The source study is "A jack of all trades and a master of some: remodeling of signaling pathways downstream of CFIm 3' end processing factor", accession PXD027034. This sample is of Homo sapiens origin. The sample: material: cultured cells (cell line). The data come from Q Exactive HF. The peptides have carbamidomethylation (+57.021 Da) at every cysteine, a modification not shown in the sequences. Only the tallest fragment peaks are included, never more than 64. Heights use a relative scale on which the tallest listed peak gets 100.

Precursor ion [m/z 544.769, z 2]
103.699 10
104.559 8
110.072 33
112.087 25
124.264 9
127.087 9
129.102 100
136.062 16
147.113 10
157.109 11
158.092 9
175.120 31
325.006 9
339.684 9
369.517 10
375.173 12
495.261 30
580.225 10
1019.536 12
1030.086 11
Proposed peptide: unknown
Precursor neutral mass: 1087.523 Da